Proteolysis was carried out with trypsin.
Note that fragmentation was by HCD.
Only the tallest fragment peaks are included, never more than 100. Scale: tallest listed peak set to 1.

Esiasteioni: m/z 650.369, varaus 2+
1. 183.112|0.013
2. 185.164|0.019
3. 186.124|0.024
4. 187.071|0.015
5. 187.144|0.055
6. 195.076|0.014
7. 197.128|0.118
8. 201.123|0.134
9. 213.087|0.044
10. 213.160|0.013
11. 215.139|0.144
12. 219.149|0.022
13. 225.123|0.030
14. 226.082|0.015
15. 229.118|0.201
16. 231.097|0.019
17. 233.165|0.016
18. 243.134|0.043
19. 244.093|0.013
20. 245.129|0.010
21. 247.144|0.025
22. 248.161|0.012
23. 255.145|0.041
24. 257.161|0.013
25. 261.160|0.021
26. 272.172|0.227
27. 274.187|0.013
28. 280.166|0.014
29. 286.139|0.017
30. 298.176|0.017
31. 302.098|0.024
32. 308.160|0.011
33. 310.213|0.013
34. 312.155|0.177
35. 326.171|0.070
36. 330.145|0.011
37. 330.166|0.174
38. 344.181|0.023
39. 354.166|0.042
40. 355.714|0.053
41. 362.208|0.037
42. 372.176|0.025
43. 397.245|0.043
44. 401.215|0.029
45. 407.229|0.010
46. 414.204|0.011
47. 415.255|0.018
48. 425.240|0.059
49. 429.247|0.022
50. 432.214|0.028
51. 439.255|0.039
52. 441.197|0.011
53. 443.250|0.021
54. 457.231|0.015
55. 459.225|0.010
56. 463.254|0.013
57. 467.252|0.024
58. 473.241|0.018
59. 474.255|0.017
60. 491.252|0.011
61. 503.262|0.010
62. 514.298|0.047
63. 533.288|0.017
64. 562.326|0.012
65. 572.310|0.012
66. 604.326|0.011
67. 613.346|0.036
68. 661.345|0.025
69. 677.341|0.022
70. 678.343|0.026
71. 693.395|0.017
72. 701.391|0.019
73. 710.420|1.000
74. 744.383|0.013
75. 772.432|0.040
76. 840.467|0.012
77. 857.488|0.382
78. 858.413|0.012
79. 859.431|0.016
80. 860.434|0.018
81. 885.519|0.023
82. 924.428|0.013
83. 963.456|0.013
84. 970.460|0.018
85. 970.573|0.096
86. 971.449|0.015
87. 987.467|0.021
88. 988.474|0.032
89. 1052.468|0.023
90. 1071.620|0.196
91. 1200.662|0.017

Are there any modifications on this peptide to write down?
No reportable modification.

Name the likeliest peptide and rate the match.
VETLFPVIEPR
Probability correct: 0.99

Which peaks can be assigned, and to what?
185.164: internal-VI-CO, 187.144: internal-TL-CO, 197.128: internal-PV, 201.123: a2, 213.087: internal-ET-H2O, 213.160: internal-VI, 215.139: internal-TL, 225.123: internal-IE-H2O, 229.118: b2, 231.097: internal-ET, 233.165: internal-LF-CO, 243.134: internal-IE, 245.129: internal-FP, 255.145: y2-NH3, 261.160: internal-LF, 272.172: y2, 310.213: internal-PVI, 312.155: b3-H2O, 326.171: internal-ETL-H2O, 330.166: b3, 344.181: internal-ETL, 355.714: y6²⁺, 362.208: internal-TLF, 401.215: y3, 415.255: a4, 425.240: b4-H2O, 429.247: y7²⁺, 439.255: internal-PVIE, 443.250: b4, 491.252: internal-ETLF, 514.298: y4, 572.310: b5-H2O, 693.395: y6-NH3, 710.420: y6, 840.467: y7-NH3, 857.488: y7, 970.573: y8, 1071.620: y9, 1200.662: y10

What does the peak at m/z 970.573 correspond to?
m/z 970.573 is assigned as y8, that is, the last 8 residues (LFPVIEPR), charge 1+.

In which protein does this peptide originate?
Polyphosphate kinase 2 (ppk2, O68984), residues 642 to 652.

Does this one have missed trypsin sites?
None present.

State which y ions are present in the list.
y2, y3, y4, y6, y7, y8, y9 and y10.